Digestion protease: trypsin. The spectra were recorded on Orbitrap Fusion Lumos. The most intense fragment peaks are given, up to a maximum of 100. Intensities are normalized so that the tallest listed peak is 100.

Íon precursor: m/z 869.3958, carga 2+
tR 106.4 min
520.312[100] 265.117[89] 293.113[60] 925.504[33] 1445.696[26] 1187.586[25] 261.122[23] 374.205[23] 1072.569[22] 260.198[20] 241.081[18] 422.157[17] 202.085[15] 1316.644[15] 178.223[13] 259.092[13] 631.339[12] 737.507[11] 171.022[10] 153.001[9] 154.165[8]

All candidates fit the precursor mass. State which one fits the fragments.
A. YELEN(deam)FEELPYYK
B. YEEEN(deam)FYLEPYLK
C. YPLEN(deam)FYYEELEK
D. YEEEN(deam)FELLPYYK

Selected: B, YEEEN(deam)FYLEPYLK. Match counts for b and y ions: 2 for A, 9 for B, 2 for C and 7 for D.

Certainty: almost certain
Annotated peaks:
internal-EE-H2O	241.08
internal-EE	259.09
y2	260.20
internal-PY	261.12
a2	265.12
b2	293.11
internal-PYL	374.21
b3	422.16
y4	520.31
y5-H2O	631.34
y7	925.50
y8	1072.57
y9	1187.59
y10	1316.64
y11	1445.70